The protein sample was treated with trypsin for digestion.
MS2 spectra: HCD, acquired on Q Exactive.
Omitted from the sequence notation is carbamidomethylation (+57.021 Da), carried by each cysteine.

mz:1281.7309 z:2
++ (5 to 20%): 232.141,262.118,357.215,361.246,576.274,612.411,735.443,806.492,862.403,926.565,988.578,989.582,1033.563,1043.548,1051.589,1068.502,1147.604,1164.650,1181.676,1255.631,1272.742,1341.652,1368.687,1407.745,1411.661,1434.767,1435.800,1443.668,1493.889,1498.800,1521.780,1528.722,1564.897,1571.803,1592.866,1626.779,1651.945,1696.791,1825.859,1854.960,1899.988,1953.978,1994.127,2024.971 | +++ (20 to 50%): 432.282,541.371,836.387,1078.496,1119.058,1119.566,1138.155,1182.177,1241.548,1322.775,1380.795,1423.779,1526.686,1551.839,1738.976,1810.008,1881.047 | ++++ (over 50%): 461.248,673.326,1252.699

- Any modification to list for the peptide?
  Nope.

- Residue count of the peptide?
  25 residues long.

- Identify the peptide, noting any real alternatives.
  {"TVSPLALAASSAIKPVTFNYVALTK": 0.99}

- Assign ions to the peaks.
  * 361.246 = y3
* 432.282 = y4
* 735.443 = b8-H2O
* 806.492 = b9-H2O
* 988.578 = y19-H2O^2
* 1051.589 = b12-H2O
* 1138.155 = y22^2
* 1164.650 = b13-H2O
* 1181.676 = y23^2
* 1182.177 = y23^2 isotope
* 1252.699 = y11
* 1272.742 = precursor-H2O^2
* 1380.795 = y12
* 1493.889 = y13
* 1564.897 = y14
* 1651.945 = y15
* 1738.976 = y16
* 1810.008 = y17
* 1881.047 = y18
* 1994.127 = y19

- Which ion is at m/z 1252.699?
  Peak m/z 1252.699 -> y11: the last 11 residues (PVTFNYVALTK), charge 1+.

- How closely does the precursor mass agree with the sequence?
  The calculated m/z equals 1281.7307; accordingly, the error equals +0.1 ppm.

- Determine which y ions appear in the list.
  y3, y4, y11, y12, y13, y14, y15, y16, y17, y18, y19, y22 and y23.

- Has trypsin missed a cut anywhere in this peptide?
  No.